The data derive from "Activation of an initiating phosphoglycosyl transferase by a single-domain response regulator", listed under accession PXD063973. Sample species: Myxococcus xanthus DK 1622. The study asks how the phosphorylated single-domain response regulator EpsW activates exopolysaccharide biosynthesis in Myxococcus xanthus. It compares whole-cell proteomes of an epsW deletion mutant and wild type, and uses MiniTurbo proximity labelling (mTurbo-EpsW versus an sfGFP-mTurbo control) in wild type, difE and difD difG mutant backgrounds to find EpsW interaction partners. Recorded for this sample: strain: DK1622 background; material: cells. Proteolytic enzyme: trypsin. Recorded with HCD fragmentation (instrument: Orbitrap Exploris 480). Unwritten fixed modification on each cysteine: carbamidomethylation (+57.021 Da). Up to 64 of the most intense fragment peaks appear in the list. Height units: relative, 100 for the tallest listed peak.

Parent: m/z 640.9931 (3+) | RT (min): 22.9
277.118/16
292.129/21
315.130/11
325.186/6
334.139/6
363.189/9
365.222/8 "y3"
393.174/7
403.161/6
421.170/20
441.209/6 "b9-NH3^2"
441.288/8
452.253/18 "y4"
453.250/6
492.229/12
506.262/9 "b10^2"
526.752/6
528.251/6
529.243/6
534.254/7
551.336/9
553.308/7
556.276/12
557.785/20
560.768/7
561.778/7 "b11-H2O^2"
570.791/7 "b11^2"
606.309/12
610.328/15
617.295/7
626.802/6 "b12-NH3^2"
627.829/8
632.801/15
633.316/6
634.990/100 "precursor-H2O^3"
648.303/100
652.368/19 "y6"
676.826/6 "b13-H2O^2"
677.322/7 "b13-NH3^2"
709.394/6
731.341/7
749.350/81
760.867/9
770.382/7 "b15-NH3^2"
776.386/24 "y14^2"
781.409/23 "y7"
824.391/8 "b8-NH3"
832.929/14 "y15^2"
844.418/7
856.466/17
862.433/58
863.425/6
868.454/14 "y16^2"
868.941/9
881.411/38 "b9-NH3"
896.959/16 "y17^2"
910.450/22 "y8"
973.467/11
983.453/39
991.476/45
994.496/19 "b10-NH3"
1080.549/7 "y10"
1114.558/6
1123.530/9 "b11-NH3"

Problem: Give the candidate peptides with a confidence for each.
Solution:
* QGALGREEGLEETVSFAK - very strong
Probably co-isolated: SGFELTPGMSEK (2+), giving b3 292.13, y3 363.19, b4 421.17, b5 534.25, y6 648.30, y7 749.35, y8 862.43, y9 991.48